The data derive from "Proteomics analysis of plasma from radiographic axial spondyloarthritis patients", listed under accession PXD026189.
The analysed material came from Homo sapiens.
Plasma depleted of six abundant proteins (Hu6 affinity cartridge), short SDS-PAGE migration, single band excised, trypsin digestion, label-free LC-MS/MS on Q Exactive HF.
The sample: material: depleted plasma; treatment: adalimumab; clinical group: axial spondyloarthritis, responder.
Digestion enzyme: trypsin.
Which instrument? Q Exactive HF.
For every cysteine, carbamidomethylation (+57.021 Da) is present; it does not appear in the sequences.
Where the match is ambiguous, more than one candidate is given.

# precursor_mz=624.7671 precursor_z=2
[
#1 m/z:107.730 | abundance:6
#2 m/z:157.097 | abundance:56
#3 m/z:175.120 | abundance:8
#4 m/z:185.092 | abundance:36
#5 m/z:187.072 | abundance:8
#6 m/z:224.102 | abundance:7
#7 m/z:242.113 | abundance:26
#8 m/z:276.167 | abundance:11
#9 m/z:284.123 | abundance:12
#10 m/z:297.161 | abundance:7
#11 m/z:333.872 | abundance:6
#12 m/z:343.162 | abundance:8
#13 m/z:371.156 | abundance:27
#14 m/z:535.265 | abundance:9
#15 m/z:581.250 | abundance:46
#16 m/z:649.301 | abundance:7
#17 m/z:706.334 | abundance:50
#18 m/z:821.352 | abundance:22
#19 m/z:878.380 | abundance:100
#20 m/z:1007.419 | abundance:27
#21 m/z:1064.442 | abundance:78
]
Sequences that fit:
#1 SPGEGDGNCVTR | 0.99
Chemical formula: C47H77N17O21S; Mass error: -0.3 ppm; Backbone bonds with an ion: 10 of 11; From protein: Ceruloplasmin (CP, P00450); Neutral mass: 1247.520 Da; Residues whose order the peaks leave open: C9-V10
Fragment matches:
[
#1 m/z:107.730 | abundance:6 | label:?
#2 m/z:157.097 | abundance:56 | label:a2+
#3 m/z:175.120 | abundance:8 | label:y1+
#4 m/z:185.092 | abundance:36 | label:b2+
#5 m/z:187.072 | abundance:8 | label:internal GE
#6 m/z:224.102 | abundance:7 | label:b3-H2O+
#7 m/z:242.113 | abundance:26 | label:b3+
#8 m/z:276.167 | abundance:11 | label:y2+
#9 m/z:284.123 | abundance:12 | label:internal PGE
#10 m/z:297.161 | abundance:7 | label:?
#11 m/z:333.872 | abundance:6 | label:?
#12 m/z:343.162 | abundance:8 | label:a4+
#13 m/z:371.156 | abundance:27 | label:b4+
#14 m/z:535.265 | abundance:9 | label:y4+
#15 m/z:581.250 | abundance:46 | label:y11++
#16 m/z:649.301 | abundance:7 | label:y5+
#17 m/z:706.334 | abundance:50 | label:y6+
#18 m/z:821.352 | abundance:22 | label:y7+
#19 m/z:878.380 | abundance:100 | label:y8+
#20 m/z:1007.419 | abundance:27 | label:y9+
#21 m/z:1064.442 | abundance:78 | label:y10+
]